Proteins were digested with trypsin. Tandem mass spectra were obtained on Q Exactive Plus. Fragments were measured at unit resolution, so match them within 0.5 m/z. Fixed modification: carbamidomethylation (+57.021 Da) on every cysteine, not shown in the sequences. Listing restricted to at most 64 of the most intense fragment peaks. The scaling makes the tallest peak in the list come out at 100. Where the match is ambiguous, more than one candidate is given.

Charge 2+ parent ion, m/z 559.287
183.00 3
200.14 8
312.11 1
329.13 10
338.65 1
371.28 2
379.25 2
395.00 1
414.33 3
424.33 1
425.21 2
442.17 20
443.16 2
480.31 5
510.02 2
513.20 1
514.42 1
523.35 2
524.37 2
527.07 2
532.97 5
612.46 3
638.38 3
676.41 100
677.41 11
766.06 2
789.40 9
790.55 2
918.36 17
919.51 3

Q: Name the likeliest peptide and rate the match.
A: AQEIPVTGM[Oxidation]R
Certainty: 99%
Runners-up: nothing close

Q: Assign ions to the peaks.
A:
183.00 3 b2-NH3
200.14 8 b2
312.11 1 b3-NH3
329.13 10 b3
338.65 1 ?
371.28 2 ?
379.25 2 y3
395.00 1 ?
414.33 3 a4
424.33 1 ?
425.21 2 b4-NH3
442.17 20 b4
443.16 2 b4 13C
480.31 5 y4
510.02 2 ?
513.20 1 ?
514.42 1 ?
523.35 2 ?
524.37 2 ?
527.07 2 ?
532.97 5 ?
612.46 3 ?
638.38 3 b6
676.41 100 y6
677.41 11 y6 13C
766.06 2 ?
789.40 9 y7
790.55 2 y7 13C
918.36 17 y8
919.51 3 y8 13C

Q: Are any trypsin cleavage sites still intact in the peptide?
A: None.

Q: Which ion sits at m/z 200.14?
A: The peak at m/z 200.14 is b2: the first 2 residues (AQ), charge 1+.

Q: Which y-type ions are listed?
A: y3, y4, y6, y7 and y8.